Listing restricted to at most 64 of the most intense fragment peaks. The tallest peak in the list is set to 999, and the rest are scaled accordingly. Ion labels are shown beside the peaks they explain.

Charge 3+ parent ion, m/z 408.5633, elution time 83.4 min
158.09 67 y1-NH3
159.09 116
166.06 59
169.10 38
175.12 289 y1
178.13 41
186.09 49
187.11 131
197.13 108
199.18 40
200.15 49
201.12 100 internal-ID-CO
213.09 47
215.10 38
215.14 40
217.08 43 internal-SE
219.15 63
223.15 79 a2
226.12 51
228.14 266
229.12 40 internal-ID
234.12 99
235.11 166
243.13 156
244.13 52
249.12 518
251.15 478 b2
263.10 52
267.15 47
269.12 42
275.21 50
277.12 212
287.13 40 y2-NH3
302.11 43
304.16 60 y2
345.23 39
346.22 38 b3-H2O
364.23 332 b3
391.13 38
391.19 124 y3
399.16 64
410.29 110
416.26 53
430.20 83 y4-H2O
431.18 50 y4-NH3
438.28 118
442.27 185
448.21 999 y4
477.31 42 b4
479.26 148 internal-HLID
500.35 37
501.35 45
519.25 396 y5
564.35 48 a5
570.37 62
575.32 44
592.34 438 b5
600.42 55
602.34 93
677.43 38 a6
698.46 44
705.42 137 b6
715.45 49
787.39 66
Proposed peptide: LHLIDLAGSER [secure]
Mods: none; Explained intensity: 53%; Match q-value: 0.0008; Neutral mass: 1222.668 Da

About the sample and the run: Enzymatic digestion was performed using trypsin. Mass spectrometer: Q Exactive.